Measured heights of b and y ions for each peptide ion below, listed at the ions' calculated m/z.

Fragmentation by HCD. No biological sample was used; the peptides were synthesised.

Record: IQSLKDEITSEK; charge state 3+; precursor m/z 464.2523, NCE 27
147.113   57 y(1)
232.621   10 y(4)²⁺
242.150   179 b(2)
276.155   22 y(2)
289.163   5 y(5)²⁺
329.182   22 b(3)
343.198   5 b(6)²⁺
363.187   57 y(3)
407.719   15 b(7)²⁺
411.198   3 y(7)²⁺
442.266   64 b(4)
475.245   196 y(8)²⁺
514.785   4 b(9)²⁺
531.787   58 y(9)²⁺
575.304   1000 y(10)²⁺
577.319   56 y(5)
622.822   12 b(11)²⁺
639.333   359 y(11)²⁺
706.362   36 y(6)
814.430   36 b(7)
821.389   110 y(7)
927.515   4 b(8)
949.484   63 y(8)
1062.568   8 y(9)
1149.600   3 y(10)

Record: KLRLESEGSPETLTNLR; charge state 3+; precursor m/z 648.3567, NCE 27
175.119   56 y(1)
288.203   30 y(2)
308.692   11 y(5)²⁺
320.711   8 b(5)²⁺
359.216   9 y(6)²⁺
364.227   15 b(6)²⁺
398.287   10 b(3)
402.246   61 y(3)
428.748   43 b(7)²⁺
457.259   76 b(8)²⁺
472.264   1000 y(8)²⁺
500.775   449 b(9)²⁺
503.294   294 y(4)
515.780   40 y(9)²⁺
549.301   76 b(10)²⁺
613.822   159 b(11)²⁺
616.378   204 y(5)
640.414   30 b(5)
664.346   108 b(12)²⁺
717.425   477 y(6)
720.888   47 b(13)²⁺
727.446   16 b(6)
771.412   16 b(14)²⁺
846.468   205 y(7)
851.442   29 y(15)²⁺
856.489   67 b(7)
884.976   10 b(16)²⁺
907.984   37 y(16)²⁺
913.510   99 b(8)
943.521   402 y(8)
1000.542   350 b(9)
1030.553   10 y(9)
1087.574   32 y(10)
1226.638   13 b(11)

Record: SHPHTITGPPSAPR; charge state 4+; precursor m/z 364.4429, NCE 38
136.589   21 y(2)²⁺
175.119   482 y(1)
225.098   1000 b(2)
230.109   72 b(4)²⁺
272.172   448 y(2)
280.632   224 b(5)²⁺
322.151   14 b(3)
337.174   67 b(6)²⁺
343.209   203 y(3)
387.698   19 b(7)²⁺
416.209   153 b(8)²⁺
430.241   583 y(4)
459.210   197 b(4)
527.294   554 y(5)
560.258   219 b(5)
673.342   13 b(6)
831.411   37 b(8)

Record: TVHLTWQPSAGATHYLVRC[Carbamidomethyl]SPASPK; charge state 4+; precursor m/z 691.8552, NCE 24
147.113   83 y(1)
201.123   98 b(2)
244.166   96 y(2)
338.182   208 b(3)
369.700   100 b(6)²⁺
433.730   331 b(7)²⁺
451.266   131 b(4)
548.616   43 y(15)³⁺
552.314   149 b(5)
572.295   58 y(16)³⁺
633.656   906 y(18)³⁺
639.337   74 y(11)²⁺
676.342   88 y(19)³⁺
738.393   154 b(6)
758.390   59 y(13)²⁺
772.051   96 y(21)³⁺
793.909   75 y(14)²⁺
809.746   92 y(22)³⁺
822.420   413 y(15)²⁺
855.432   95 y(23)³⁺
857.938   260 y(16)²⁺
866.452   386 b(7)
901.454   197 y(17)²⁺
902.451   108 y(8)
949.981   1000 y(18)²⁺

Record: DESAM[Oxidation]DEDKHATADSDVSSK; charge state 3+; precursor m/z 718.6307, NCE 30
147.113   200 y(1)
234.145   217 y(2)
245.077   1000 b(2)
321.177   316 y(3)
332.109   391 b(3)
403.146   92 b(4)
420.245   491 y(4)
535.272   36 y(5)
550.181   82 b(5)
559.260   231 y(11)²⁺
587.719   158 b(10)²⁺
622.304   247 y(6)
623.238   175 b(11)²⁺
623.307   249 y(12)²⁺
673.762   103 b(12)²⁺
680.821   165 y(13)²⁺
737.331   174 y(7)
745.342   200 y(14)²⁺
766.794   123 b(14)²⁺
802.855   536 y(15)²⁺
808.368   345 y(8)
867.823   406 b(16)²⁺
876.373   723 y(16)²⁺
909.416   569 y(9)
911.892   522 y(17)²⁺
917.358   62 b(17)²⁺
955.408   938 y(18)²⁺
980.453   403 y(10)
1117.512   141 y(11)

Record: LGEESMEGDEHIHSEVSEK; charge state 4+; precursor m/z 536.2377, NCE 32
147.113   145 y(1)
171.113   255 b(2)
276.155   68 y(2)
300.155   114 b(3)
339.669   10 y(6)²⁺
355.849   6 y(9)³⁺
363.187   220 y(3)
398.863   14 y(10)³⁺
408.198   40 y(7)²⁺
429.198   68 b(4)
437.205   13 y(11)³⁺
456.213   68 y(12)³⁺
462.256   134 y(4)
464.740   34 y(8)²⁺
499.227   35 y(13)³⁺
516.230   101 b(5)
533.270   139 y(9)²⁺
542.907   46 y(14)³⁺
571.918   20 y(15)³⁺
591.298   44 y(5)
597.791   198 y(10)²⁺
614.932   4 y(16)³⁺
647.271   44 b(6)
655.305   101 y(11)²⁺
664.277   9 b(12)²⁺
665.946   6 b(18)³⁺
676.953   11 y(18)³⁺
678.330   200 y(6)
683.815   1000 y(12)²⁺
732.807   6 b(13)²⁺
748.337   690 y(13)²⁺
776.313   19 b(7)
776.323   19 b(14)²⁺
813.857   235 y(14)²⁺
815.389   354 y(7)
840.844   13 b(15)²⁺
857.373   337 y(15)²⁺
921.894   137 y(16)²⁺
928.473   112 y(8)
948.362   5 b(9)
1065.532   39 y(9)
1194.575   11 y(10)
1366.623   10 y(12)

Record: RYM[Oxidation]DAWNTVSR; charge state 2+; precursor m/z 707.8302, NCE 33
175.119   479 y(1)
262.151   73 y(2)
320.172   39 b(2)
361.219   40 y(3)
462.267   47 y(4)
527.724   68 b(8)²⁺
576.310   83 y(5)
582.234   394 b(4)
653.271   82 b(5)
762.389   75 y(6)
833.426   1000 y(7)
839.350   113 b(6)
948.453   112 y(8)
953.393   79 b(7)
1054.441   70 b(8)
1153.510   43 b(9)
1240.542   51 b(10)
1258.552   35 y(10)

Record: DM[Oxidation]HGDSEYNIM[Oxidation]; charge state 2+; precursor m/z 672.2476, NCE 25
166.053   1000 y(1)
263.070   14 b(2)
279.137   511 y(2)
393.180   101 y(3)
394.629   8 b(7)²⁺
400.129   22 b(3)
457.150   11 b(4)
476.161   50 b(8)²⁺
533.183   193 b(9)²⁺
556.244   43 y(4)
572.177   48 b(5)
589.725   107 b(10)²⁺
659.209   40 b(6)
788.252   177 b(7)
951.315   214 b(8)
1065.358   634 b(9)
1081.426   7 y(9)
1178.442   459 b(10)

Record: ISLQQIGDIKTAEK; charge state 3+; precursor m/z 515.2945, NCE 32
147.113   167 y(1)
201.123   569 b(2)
276.155   71 y(2)
288.671   18 y(5)²⁺
314.207   12 b(3)
345.213   226 y(6)²⁺
347.193   75 y(3)
402.727   21 y(7)²⁺
431.237   169 y(8)²⁺
442.266   47 b(4)
448.240   259 y(4)
487.779   190 y(9)²⁺
551.809   200 y(10)²⁺
570.325   133 b(5)
576.335   228 y(5)
615.838   325 y(11)²⁺
672.380   463 y(12)²⁺
683.409   12 b(6)
689.419   257 y(6)
699.385   21 b(13)²⁺
715.896   1000 y(13)²⁺
740.430   5 b(7)
804.446   114 y(7)
855.457   34 b(8)
861.468   930 y(8)
974.552   434 y(9)
1102.610   285 y(10)
1230.669   37 y(11)

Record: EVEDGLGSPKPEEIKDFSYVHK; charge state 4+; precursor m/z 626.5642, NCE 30
147.113   562 y(1)
229.118   178 b(2)
284.172   272 y(2)
512.267   245 y(8)²⁺
568.809   303 y(9)²⁺
572.970   248 y(14)³⁺
601.981   224 y(15)³⁺
620.988   630 y(16)³⁺
633.330   195 y(10)²⁺
633.336   195 y(5)
658.683   170 y(17)³⁺
677.690   750 y(18)³⁺
716.032   855 y(19)³⁺
746.378   638 y(12)²⁺
759.046   1000 y(20)³⁺
780.404   225 y(6)
810.425   621 y(13)²⁺
858.951   529 y(14)²⁺
895.431   530 y(7)
902.467   123 y(15)²⁺
930.978   461 y(16)²⁺
1023.526   201 y(8)

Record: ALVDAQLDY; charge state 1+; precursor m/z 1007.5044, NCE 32
182.081   162 y(1)
185.128   1000 b(2)
284.197   330 b(3)
297.108   253 y(2)
399.224   605 b(4)
410.192   91 y(3)
470.261   488 b(5)
538.251   40 y(4)
598.320   255 b(6)
711.404   130 b(7)
826.430   16 b(8)

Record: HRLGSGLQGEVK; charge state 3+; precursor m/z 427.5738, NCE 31
147.113   1000 y(1)
246.181   402 y(2)
294.167   110 b(2)
304.667   278 b(6)²⁺
361.209   320 b(7)²⁺
425.238   355 b(8)²⁺
432.245   401 y(4)
453.749   557 b(9)²⁺
518.270   784 b(10)²⁺
560.304   250 y(5)
572.328   265 y(11)²⁺
608.326   510 b(6)
673.388   85 y(6)
721.410   388 b(7)
906.490   80 b(9)

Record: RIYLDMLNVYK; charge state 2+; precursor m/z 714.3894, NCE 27
147.113   308 y(1)
310.176   807 y(2)
453.249   169 b(7)²⁺
559.805   198 b(9)²⁺
661.367   474 b(5)
792.407   245 b(6)
905.491   330 b(7)
1019.534   688 b(8)
1118.603   1000 b(9)
1281.666   420 b(10)